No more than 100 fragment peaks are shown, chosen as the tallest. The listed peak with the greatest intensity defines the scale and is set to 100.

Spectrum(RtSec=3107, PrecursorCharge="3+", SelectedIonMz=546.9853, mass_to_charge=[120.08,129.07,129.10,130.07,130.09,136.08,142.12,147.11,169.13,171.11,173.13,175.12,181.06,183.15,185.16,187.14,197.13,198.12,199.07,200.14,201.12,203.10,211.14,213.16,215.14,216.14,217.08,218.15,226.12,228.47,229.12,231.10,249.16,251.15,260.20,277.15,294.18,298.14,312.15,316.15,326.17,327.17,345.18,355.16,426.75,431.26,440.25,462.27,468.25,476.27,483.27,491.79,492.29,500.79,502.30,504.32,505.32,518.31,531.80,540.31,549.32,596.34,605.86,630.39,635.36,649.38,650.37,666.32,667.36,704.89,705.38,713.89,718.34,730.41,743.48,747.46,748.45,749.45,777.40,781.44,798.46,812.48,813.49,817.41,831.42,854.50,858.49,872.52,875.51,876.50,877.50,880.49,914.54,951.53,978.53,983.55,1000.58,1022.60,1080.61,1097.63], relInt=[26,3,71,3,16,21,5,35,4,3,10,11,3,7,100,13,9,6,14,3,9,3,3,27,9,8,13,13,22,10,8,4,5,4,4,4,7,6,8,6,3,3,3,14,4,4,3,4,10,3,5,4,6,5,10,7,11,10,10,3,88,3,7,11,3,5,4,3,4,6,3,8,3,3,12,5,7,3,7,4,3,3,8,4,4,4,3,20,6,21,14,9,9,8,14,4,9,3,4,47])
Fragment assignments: y1 +K (147.11), y2 +A (218.15), y4 +NV (431.26), y4^2+ (216.14), y5 +A (502.30), y6 +K (630.39), y7 +I (743.48), y8 +E (872.52), y9 +Q (1000.58), y9^2+ (500.79), y10 +P (1097.63), y10^2+ (549.32), y11^2+ +L (605.86), y12^2+ +S (649.38), y13^2+ +E (713.89), y13^3+ (476.27), b2 +LV (213.16), y1-18 (129.10), y1-17 (130.09), y2-18 (200.14), y2-17 (201.12), y8-18 (854.50), y9-17 (983.55), y9-18^2+ (491.79), y10-17 (1080.61), y10-18^2+ (540.31), y13-18^2+ (704.89), y13-17^2+ (705.38), b11-17^2+ (596.34), a2 (185.16), int. VA (171.11), int. LP-28 (183.15), int. PQ-28 (198.12), int. ES-18 (199.07), int. LP (211.14), int. ES (217.08), int. PQ (226.12), int. VE (229.12), int. VES-18 (298.14), int. VES (316.15), int. PQE (355.16), int. LPQE (468.25)
Call: LVESLPQEIKANVAK - 99%
Modifications: none; Formula: C73H127N19O23; Monoisotopic mass: 1637.9352 Da; Precursor mass error: -0.7 ppm; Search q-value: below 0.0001

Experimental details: Species sampled: Homo sapiens. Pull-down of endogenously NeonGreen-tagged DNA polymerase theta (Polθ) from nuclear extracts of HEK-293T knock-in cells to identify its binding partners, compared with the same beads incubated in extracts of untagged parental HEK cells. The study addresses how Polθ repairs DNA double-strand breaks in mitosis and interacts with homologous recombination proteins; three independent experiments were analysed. The protease used was trypsin. Recorded with HCD fragmentation (instrument: Orbitrap Exploris 480).